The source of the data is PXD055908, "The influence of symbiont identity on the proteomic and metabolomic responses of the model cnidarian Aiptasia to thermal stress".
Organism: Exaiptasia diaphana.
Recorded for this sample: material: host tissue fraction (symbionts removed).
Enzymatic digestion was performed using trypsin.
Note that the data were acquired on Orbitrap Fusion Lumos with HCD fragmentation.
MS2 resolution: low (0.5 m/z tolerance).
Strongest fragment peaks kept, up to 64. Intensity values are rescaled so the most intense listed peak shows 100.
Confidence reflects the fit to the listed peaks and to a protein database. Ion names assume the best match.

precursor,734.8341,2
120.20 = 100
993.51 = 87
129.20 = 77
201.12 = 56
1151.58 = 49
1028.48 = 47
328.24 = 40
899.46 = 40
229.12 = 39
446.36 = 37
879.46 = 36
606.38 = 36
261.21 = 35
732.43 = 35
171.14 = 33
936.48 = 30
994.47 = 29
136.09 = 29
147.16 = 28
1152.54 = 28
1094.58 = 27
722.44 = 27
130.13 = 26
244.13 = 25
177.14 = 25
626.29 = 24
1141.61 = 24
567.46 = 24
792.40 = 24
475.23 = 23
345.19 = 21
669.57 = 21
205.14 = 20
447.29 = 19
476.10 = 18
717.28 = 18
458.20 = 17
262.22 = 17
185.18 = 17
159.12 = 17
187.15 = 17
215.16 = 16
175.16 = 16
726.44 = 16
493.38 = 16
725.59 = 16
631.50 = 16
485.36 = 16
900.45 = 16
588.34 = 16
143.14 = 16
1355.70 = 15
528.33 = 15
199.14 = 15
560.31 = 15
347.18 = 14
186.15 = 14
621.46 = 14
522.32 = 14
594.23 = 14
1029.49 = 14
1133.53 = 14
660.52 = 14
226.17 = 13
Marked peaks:
mz,ion
147.16,y1 +K
261.21,y2 +N
446.36,y4 +GQ
606.38,y5 +C(cam)
792.40,y6 +W
879.46,y7 +S
936.48,y8 +G
993.51,y9 +G
1094.58,y10 +T
1151.58,y11 +G
1355.70,y13 +GF
171.14,b2 +IG
129.20,y1-H2O
244.13,y2-NH3
588.34,y5-H2O
1133.53,y11-H2O
143.14,a2
120.20,imm. F
159.12,imm. W
994.47,y9 13C
1152.54,y11 13C
Proposed sequence: IGFGTGGSWC(cam)GQNK
Confidence in the match: very high
Chemical formula: C63H93N19O20S | Error: -1.9 ppm | Bonds covered: 12 of 13 | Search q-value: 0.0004 | Protein's organism: Exaiptasia diaphana | Residues the ladder does not order: G11-Q12